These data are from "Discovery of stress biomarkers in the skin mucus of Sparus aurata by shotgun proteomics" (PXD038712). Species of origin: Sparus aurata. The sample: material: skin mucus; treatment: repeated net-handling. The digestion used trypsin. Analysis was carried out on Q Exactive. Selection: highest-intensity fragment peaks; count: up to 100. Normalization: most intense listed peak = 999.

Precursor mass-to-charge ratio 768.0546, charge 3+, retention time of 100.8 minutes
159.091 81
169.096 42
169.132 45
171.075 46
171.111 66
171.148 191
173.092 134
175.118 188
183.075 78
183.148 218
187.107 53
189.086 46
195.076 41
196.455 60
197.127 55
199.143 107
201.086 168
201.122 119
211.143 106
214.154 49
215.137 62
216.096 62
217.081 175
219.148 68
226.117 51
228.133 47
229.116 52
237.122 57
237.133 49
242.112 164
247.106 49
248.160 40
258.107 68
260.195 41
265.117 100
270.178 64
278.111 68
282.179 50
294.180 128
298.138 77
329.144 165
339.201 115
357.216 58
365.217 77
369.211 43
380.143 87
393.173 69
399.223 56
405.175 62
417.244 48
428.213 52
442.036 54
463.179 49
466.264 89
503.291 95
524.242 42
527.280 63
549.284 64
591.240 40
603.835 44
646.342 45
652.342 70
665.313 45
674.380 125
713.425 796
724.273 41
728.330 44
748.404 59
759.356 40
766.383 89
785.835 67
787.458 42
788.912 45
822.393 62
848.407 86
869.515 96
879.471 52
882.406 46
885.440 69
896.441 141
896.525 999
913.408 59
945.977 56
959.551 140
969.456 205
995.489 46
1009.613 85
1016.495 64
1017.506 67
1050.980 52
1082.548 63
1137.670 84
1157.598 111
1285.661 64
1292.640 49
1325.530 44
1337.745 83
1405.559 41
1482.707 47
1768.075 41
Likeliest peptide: SEYTQPTPIQC[Carbamidomethyl]QGVPIALSGR (0.90)
Modifications: carbamidomethylation on C11; Chemical formula: C99H160N28O33S; Calculated monoisotopic mass: 2301.1423 Da; Matched intensity: 23%; Neutral mass: 2301.142 Da; Stretches of unproven order: S1-E2, T4-T7, P8-I9, C11-Q12, G13-V14, P15-I16, A17-G20
Assigned peaks:
y7 713.425
y1 175.118
b2 217.081
int. PIQ 339.201
y11 1157.598
y9 869.515
y5 503.291
b3 380.143
int. YTQ 393.173
y12 1285.661
y14^2 748.404
y7^2 357.216
int. TQPT 428.213
int. PIA 282.179
b4-H2O 463.179
a2 189.086
b5-H2O 591.240